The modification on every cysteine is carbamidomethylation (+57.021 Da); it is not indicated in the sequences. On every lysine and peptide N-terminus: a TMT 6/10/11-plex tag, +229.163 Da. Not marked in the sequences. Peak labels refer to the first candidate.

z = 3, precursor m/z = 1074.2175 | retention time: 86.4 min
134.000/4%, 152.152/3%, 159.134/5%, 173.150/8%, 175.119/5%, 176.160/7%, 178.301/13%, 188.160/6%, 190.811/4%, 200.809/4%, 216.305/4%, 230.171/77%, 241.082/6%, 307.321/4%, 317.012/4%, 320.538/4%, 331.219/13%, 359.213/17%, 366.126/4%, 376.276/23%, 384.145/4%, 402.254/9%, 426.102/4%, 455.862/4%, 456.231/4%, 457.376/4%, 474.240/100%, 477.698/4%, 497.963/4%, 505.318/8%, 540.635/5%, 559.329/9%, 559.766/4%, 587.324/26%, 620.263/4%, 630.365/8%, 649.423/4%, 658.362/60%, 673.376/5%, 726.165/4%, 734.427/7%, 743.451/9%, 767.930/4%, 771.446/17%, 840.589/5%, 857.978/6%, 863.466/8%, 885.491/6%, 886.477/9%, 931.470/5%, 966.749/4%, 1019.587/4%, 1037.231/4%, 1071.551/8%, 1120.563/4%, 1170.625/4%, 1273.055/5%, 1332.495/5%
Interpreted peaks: 376.276 -> y1 +K, 505.318 -> y2 +E, 734.427 -> y4 +TQ, 863.466 -> y5 +E, 1120.563 -> y7 +EQ, 359.213 -> b1 +E, 474.240 -> b2 +D, 587.324 -> b3 +I, 658.362 -> b4 +A, 771.446 -> b5 +I, 885.491 -> b6 +N, 1071.551 -> b8 +GE, 1170.625 -> b9 +V, 456.231 -> b2-H2O, 331.219 -> a1, 559.329 -> a3, 630.365 -> a4, 743.451 -> a5, 673.376 -> EGKE internal, 230.171 -> whole tag
Matches:
* EDIAINGEVEGKEEEEQETQEK, probability 0.99
Modified residues: only the fixed ones | Chemical formula: C127[13C]12H225N30[15N]3O53 | Precursor error: +2.1 ppm | Neutral mass: 3219.631 Da | Residues the ladder does not order: G7-E8, E10-E15, E16-Q17, T19-Q20

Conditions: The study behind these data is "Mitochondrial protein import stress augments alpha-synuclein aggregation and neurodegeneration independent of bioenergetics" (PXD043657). Taxonomy: Mus musculus. The sample: material: spinal cord, Triton X-100 insoluble fraction; extract: 0.5% Triton X-100 insoluble fraction. Cleaved with trypsin. Source instrument: Orbitrap Fusion Lumos.